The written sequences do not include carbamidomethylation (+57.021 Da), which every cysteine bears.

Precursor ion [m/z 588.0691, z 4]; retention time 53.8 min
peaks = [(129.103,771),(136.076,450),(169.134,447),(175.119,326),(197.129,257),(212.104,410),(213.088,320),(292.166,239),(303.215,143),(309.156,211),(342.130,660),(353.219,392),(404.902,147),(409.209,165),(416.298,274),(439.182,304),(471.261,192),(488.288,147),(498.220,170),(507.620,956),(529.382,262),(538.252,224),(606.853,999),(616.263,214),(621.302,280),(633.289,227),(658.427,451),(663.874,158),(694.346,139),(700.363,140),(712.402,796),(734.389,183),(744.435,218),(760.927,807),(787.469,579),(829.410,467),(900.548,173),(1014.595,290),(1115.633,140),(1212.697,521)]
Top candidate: YKPVPDEPPNPTNIEEILKR
Est. probability: 98%
Molecular formula: C106H169N27O33
Calculated mass: 2348.2376 Da
Neutral mass: 2348.247 Da
Residues the ladder does not order: Y1-K2, P3-V4, P5-D6, P11-T12
Ions assigned: 136.076 Y immonium; 169.134 int. PV-CO; 175.119 y(1); 197.129 int. PV; 212.104 int. PN; 213.088 int. PD; 292.166 b(2); 303.215 y(2); 309.156 int. PPN; 342.130 int. PDE; 404.902 y(10)+++; 409.209 int. PVPD; 416.298 y(3); 439.182 int. PDEP; 471.261 b(4)-NH3; 488.288 b(4); 507.620 y(13)+++; 529.382 y(4); 538.252 int. PVPDE; 606.853 y(10)++; 621.302 int. PPNPTN; 658.427 y(5); 663.874 y(11)++; 700.363 b(6); 712.402 y(12)++; 760.927 y(13)++; 787.469 y(6); 829.410 b(7); 900.548 y(7); 1014.595 y(8); 1212.697 y(10)

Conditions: Sample from Homo sapiens. The proteins were cleaved with trypsin. How were the ions fragmented? By HCD.